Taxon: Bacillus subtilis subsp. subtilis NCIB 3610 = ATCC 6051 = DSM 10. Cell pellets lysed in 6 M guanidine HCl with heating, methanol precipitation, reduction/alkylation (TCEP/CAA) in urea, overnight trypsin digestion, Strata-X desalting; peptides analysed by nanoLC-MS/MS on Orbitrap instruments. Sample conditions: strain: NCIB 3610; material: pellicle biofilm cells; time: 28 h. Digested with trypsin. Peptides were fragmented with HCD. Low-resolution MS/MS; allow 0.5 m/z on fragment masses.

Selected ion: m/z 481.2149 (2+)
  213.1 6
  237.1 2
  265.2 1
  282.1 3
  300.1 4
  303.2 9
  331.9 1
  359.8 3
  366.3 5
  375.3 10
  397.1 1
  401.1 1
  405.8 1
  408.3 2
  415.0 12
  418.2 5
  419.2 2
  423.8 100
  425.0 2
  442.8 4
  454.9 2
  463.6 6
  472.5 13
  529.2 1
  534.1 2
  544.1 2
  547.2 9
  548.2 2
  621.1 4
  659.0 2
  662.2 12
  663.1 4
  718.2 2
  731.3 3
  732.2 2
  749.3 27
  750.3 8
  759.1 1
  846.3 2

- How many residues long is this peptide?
  Length: 8 residues.

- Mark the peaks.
  y2: 303.2
y3: 418.2
y4: 547.2
y5: 662.2
y6: 749.3
y6^2: 375.3
y7^2: 423.8
b2: 213.1
b3: 300.1
b4: 415.0
y6-18: 731.3
y6-18^2: 366.3
b3-18: 282.1
y3 13C: 419.2
y4 13C: 548.2
y5 13C: 663.1
y6 13C: 750.3

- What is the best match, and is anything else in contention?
  DPSDEDRK
How sure: confident, 99%
Not ruled out: none in contention

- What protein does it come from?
  Flotillin-like protein FloA (floA, P54466), residues 323 to 330.

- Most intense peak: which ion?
  It is y7^2 at m/z 423.8: the last 7 residues (PSDEDRK), charge 2+.

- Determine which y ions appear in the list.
  y2, y3, y4, y5, y6 and y7.